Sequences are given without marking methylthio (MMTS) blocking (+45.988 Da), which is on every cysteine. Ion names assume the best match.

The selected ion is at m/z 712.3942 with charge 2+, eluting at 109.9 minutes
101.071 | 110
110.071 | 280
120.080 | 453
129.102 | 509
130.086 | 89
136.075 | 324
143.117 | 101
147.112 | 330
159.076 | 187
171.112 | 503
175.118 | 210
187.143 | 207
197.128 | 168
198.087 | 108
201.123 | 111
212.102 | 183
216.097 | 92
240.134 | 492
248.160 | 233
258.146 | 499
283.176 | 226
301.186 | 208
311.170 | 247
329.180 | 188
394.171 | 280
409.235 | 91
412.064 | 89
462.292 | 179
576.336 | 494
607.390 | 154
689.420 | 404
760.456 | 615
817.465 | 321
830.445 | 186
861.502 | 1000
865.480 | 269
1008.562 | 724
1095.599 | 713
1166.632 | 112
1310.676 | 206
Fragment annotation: 147.112 (y1); 248.160 (y2); 462.292 (y4); 576.336 (y5); 689.420 (y6); 760.456 (y7); 861.502 (y8); 1008.562 (y9); 1095.599 (y10); 1166.632 (y11); 1310.676 (y13); 171.112 (b2); 258.146 (b3); 329.180 (b4); 129.102 (y1-H2O); 130.086 (y1-NH3); 240.134 (b3-H2O); 311.170 (b4-H2O); 830.445 (b9-H2O); 143.117 (a2); 301.186 (a4); 159.076 (internal SA); 198.087 (internal NT-H2O); 216.097 (internal NT); 120.080 (immonium F)
Sequences that fit: {"LGSASFTAINTLTK": 0.99}
Modifications: none; Calculated mass: 1422.7718 Da; Error: +1.4 ppm; Bonds covered: 12 of 13; Protein: Protein NSG1 (NSG1, P38837); Protein's organism: Saccharomyces cerevisiae; Neutral mass: 1422.774 Da; Order not fixed by the main ion series: T11-L12

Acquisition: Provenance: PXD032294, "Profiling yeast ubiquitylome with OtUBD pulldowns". The analysed material came from Saccharomyces cerevisiae. Sample conditions: material: whole cell lysate, affinity pulldown eluate; medium: YPD; time: mid-exponential phase. Proteins were proteolysed with trypsin. Tandem mass spectra were obtained on Q Exactive.